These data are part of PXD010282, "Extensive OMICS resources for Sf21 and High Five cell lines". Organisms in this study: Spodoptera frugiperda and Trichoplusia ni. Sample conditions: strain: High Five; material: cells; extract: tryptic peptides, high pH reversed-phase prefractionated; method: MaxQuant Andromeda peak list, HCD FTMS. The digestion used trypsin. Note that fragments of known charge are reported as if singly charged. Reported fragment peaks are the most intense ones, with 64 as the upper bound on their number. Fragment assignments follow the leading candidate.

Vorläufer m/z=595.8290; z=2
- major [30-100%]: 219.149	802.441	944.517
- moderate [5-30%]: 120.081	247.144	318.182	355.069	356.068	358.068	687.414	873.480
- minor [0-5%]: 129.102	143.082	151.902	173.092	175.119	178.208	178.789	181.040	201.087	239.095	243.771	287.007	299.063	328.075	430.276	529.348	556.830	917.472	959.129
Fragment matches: 175.119 = y1 | 430.276 = y4 | 529.348 = y5 | 687.414 = y7 | 802.441 = y8 | 873.480 = y9 | 944.517 = y10 | 247.144 = b2 | 318.182 = b3 | 917.472 = b10 | 219.149 = a2 | 143.082 = int. AA | 120.081 = imm(F)
Best hit: FVAADGTVGVVR (confidence 0.99)
Modified residues: none
Molecular formula: C53H87N15O16
Mass error: -1.7 ppm
Explained intensity: 82%
Bonds covered: 8 of 11
From protein: Histone-lysine N-methyltransferase 2C-like (LOC113500809, A0A7E5W9Z4)
Position in protein: 2019-2030
Measured neutral mass: 1189.643 Da
Order not shown by the fragments: F1-V2, G6-T7, G9-V10